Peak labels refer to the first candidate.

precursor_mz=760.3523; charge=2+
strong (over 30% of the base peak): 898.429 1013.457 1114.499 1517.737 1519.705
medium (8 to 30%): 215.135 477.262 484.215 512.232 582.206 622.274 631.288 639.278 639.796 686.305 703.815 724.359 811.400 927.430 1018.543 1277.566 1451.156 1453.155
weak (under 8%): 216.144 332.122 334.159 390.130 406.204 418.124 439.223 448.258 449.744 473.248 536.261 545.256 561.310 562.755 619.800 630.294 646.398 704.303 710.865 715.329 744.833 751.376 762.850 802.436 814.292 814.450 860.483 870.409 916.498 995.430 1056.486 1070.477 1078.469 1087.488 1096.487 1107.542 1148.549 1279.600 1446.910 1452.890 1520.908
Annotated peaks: 561.310 is y_4+, 724.359 is y_5+ +Y, 811.400 is y_6+ +S, 898.429 is y_7+ +S, 1013.457 is y_8+ +D, 1114.499 is y_9+ +T, 1277.566 is y_10+ +Y, 639.278 is y_10++, 703.815 is y_11++ +E, 406.204 is b_3+ +LEY, 622.274 is b_5+ +TD, 995.430 is y_8-H2O+, 1096.487 is y_9-H2O+, 215.135 is a_2+, 1519.705 is precursor+
Possible sequences:
* LEYTDSSYEEKR, confident, 99%
Formula: C65H98N16O26
Calculated monoisotopic mass: 1518.6838 Da
Matched intensity: 51%
Cleavages seen: 8 of 11
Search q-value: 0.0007
Measured neutral mass: 1518.690 Da
Cleavage: one end was not made by the enzyme
Stretches of unproven order: E9-R12

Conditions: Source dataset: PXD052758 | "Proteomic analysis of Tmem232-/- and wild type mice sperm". The sample was obtained from Mus musculus. Recorded for this sample: material: sperm from caudal epididymis; time: 8 weeks old; multiplexed genotypes: Tmem232 knockout and wild type. Proteins were proteolysed with trypsin. The data come from timsTOF Pro. The software merged each recognised isotope cluster into one peak at charge 1.